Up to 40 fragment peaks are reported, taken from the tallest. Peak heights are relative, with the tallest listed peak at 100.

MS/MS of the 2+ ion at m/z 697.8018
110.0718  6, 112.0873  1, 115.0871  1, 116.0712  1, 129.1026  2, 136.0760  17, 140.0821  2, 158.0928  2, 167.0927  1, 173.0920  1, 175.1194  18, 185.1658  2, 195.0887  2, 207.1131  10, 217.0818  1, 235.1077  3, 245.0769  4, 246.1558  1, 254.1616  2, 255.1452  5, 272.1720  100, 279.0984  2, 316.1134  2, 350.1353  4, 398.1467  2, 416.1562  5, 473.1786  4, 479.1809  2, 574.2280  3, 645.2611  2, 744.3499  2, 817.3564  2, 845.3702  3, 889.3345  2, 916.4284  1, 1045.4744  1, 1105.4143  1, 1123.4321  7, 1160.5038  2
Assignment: AYDEATGHYDPR [99%]
Mods: none | Chemical formula: C60H83N17O22 | Error: -0.6 ppm | Explained intensity: 90% | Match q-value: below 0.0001 | Protein's organism: Bordetella bronchiseptica
Identified fragments: 110.0718 [Imm-H] | 112.0873 [Imm-R-NH3] | 136.0760 [Imm-Y] | 158.0928 [y1-NH3] | 167.0927 [int. GH-CO] | 173.0920 [int. AT] | 175.1194 [y1] | 195.0887 [int. GH] | 207.1131 [a2] | 217.0818 [int. DE-CO] | 235.1077 [b2] | 245.0769 [int. DE] | 254.1616 [y2-H2O] | 255.1452 [y2-NH3] | 272.1720 [y2] | 279.0984 [int. YD] | 316.1134 [int. DEA] | 350.1353 [b3] | 416.1562 [int. HYD] | 473.1786 [int. GHYD] | 479.1809 [b4] | 744.3499 [y6] | 916.4284 [y8] | 1045.4744 [y9] | 1105.4143 [b10-H2O] | 1123.4321 [b10] | 1160.5038 [y10]

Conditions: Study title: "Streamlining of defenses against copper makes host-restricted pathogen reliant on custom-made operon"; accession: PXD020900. The material is from Bordetella bronchiseptica. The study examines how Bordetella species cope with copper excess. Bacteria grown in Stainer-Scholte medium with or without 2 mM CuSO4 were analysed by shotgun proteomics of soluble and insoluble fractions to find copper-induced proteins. The sample: material: cells; medium: Stainer-Scholte medium. Digest: trypsin. Instrument used: Q Exactive.